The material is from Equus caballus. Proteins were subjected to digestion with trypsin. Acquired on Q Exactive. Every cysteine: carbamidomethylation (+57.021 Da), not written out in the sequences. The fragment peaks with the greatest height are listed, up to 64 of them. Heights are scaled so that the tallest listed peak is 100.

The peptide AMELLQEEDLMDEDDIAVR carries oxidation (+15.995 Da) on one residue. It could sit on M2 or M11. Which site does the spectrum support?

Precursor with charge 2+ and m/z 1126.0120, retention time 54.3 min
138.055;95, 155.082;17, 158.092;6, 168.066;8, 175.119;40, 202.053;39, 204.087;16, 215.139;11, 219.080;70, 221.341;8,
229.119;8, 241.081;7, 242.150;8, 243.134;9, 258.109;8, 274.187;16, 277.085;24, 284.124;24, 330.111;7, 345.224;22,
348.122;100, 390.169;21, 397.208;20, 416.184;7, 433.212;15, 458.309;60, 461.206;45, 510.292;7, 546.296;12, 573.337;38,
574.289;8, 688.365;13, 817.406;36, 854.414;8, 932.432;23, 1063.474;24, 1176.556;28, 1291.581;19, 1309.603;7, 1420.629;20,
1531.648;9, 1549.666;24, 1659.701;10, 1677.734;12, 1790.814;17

A fit to b2 at 219.080, b3 at 348.122 and b4 at 461.206 is obtained with M2 and not with M11. Site assignment: M2 (AM(+15.99)ELLQEEDLMDEDDIAVR).

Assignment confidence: 99%
Peak identities:
155.08: b2-CH4SO
158.09: y1-NH3
175.12: y1
215.14: int(EL-CO)
219.08: b2
229.12: int(DL)
242.15: int(LQ)
243.13: int(EL)
258.11: int(QE)
274.19: y2
277.09: int(M(+15.99)E)
284.12: b3-CH4SO
330.11: b3-H2O
345.22: y3
348.12: b3
390.17: int(M(+15.99)EL)
397.21: b4-CH4SO
433.21: a4
458.31: y4
461.21: b4
510.29: b5-CH4SO
546.30: a5
573.34: y5
574.29: b5
688.37: y6
817.41: y7
932.43: y8
1063.47: y9
1176.56: y10
1291.58: y11
1420.63: y12
1531.65: y13-H2O
1549.67: y13
1677.73: y14
1790.81: y15